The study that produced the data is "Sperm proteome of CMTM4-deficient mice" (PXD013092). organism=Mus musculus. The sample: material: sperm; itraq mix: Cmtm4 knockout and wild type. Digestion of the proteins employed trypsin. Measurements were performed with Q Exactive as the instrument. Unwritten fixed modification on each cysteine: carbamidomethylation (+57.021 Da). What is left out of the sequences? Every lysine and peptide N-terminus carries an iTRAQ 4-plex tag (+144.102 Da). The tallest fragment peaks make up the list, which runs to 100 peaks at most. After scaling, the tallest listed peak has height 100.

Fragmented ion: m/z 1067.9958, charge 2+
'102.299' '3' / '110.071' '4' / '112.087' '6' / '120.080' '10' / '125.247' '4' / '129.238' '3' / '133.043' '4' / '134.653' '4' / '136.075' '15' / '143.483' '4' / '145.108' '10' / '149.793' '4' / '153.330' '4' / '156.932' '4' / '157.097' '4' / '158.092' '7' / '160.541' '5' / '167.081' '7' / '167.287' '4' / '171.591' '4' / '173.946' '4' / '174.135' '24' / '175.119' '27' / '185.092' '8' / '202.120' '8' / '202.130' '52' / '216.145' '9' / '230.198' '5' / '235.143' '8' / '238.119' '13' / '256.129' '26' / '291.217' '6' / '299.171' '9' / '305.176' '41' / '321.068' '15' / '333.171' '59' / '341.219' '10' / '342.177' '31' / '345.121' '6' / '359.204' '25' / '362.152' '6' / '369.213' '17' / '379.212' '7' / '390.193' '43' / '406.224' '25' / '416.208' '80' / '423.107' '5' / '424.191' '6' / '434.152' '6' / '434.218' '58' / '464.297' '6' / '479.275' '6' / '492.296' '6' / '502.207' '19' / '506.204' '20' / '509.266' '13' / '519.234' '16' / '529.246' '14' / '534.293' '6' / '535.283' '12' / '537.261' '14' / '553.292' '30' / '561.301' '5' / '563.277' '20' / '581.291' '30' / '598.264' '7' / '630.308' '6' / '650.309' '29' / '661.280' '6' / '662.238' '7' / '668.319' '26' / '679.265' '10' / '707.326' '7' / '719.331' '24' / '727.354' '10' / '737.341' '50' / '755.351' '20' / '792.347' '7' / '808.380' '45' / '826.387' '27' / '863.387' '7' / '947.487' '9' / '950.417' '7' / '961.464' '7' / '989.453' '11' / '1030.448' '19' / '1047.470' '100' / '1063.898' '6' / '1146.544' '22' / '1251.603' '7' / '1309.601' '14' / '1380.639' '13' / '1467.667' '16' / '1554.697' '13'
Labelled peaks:
m/z 112.087: imm(R-NH3)
m/z 120.080: imm(F)
m/z 133.043: imm(C(cam))
m/z 136.075: imm(Y)
m/z 145.108: tag ion
m/z 157.097: internal-PS-CO
m/z 158.092: y1-NH3
m/z 167.081: internal-PS-H2O
m/z 174.135: a1
m/z 175.119: y1
m/z 185.092: internal-PS
m/z 202.130: b1
m/z 238.119: internal-PSA-H2O
m/z 256.129: internal-PSA
m/z 305.176: a2
m/z 321.068: internal-CC
m/z 333.171: b2
m/z 342.177: y3-NH3
m/z 345.121: internal-CPS
m/z 359.204: y3
m/z 369.213: internal-PSAL
m/z 406.224: a3
m/z 416.208: b3-H2O
m/z 434.152: internal-LCC
m/z 434.218: b3
m/z 502.207: y4-NH3
m/z 519.234: y4
m/z 529.246: internal-PSALC
m/z 553.292: a4
m/z 563.277: b4-H2O
m/z 581.291: b4
m/z 650.309: b5-H2O
m/z 662.238: y5-NH3
m/z 668.319: b5
m/z 679.265: y5
m/z 727.354: a6
m/z 737.341: b6-H2O
m/z 755.351: b6
m/z 792.347: y6
m/z 808.380: b7-H2O
m/z 826.387: b7
m/z 863.387: y7
m/z 950.417: y8
m/z 989.453: b8
m/z 1030.448: y9-NH3
m/z 1047.470: y9
m/z 1146.544: y10
m/z 1309.601: y11
m/z 1380.639: y12
m/z 1467.667: y13
m/z 1554.697: y14
Interpretation: GMTFSSAYVPSALCCPSR
Reliability: very high
PTMs: only the fixed ones; Formula: C88[13C]3H143N24[15N]O28S3; Monoisotopic mass: 2133.9768 Da; Precursor mass error: +0.1 ppm; Matched intensity: 77%; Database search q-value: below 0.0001; Organism: Mus musculus; Measured neutral mass: 2133.977 Da